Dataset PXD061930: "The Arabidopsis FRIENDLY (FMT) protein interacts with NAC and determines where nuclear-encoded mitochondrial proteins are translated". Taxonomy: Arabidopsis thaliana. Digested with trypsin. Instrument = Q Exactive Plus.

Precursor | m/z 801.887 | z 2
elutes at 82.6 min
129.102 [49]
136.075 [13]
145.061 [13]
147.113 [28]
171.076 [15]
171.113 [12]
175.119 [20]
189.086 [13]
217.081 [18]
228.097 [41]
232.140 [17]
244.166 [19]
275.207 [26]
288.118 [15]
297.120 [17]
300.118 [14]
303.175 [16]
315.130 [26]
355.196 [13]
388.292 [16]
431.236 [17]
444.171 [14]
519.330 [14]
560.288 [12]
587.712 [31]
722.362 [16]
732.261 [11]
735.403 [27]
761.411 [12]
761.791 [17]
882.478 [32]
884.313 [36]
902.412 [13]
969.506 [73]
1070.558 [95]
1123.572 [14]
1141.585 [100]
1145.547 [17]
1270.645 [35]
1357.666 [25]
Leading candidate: GSTSEATSFSEMLKK
Confidence in the match: 99%
Alternatives: n/a
PTMs: none; Calculated mass: 1601.7607 Da; Explained intensity: 68%; Backbone bonds with an ion: 12 of 14; Measured neutral mass: 1601.759 Da; Stretches of unproven order: G1-S2, S10-E11
Assignments: 147.11 is y1 | 275.21 is y2 | 388.29 is y3 | 519.33 is y4 | 735.40 is y6 | 882.48 is y7 | 969.51 is y8 | 1070.56 is y9 | 1141.59 is y10 | 1270.65 is y11 | 1357.67 is y12 | 145.06 is b2 | 129.10 is y1-H2O | 1123.57 is y10-H2O | 228.10 is b3-H2O | 315.13 is b4-H2O | 444.17 is b5-H2O | 171.08 is internal-ST-H2O | 189.09 is internal-ST | 217.08 is internal-SE | 288.12 is internal-SEA